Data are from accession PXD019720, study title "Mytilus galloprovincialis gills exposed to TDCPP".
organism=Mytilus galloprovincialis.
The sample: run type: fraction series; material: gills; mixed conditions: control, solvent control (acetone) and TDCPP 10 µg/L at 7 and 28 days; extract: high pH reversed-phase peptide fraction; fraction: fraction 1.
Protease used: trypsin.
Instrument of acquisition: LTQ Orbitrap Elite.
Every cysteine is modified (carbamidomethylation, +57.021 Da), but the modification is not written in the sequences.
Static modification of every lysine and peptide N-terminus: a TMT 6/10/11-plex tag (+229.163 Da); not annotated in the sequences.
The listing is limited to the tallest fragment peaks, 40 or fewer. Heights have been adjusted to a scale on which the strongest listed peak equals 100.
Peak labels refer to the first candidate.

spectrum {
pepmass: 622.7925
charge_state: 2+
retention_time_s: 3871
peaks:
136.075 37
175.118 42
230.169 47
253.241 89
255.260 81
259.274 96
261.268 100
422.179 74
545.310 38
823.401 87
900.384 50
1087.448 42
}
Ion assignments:
175.118 → y1
422.179 → y3
900.384 → y7
545.310 → b3
823.401 → b5
136.075 → Imm-Y
230.169 → tag ion
Proposed sequence: DSLYDSCR, probability 0.98
Modified residues: only the fixed ones | Elemental formula: C48[13C]4H82N13[15N]O19S | Calculated monoisotopic mass: 1243.5706 Da | Error: -0.1 ppm | Bond coverage: 4 of 7 | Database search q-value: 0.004 | Neutral mass: 1243.570 Da | Residues the ladder does not order: S2-L3, Y4-D5, S6-C7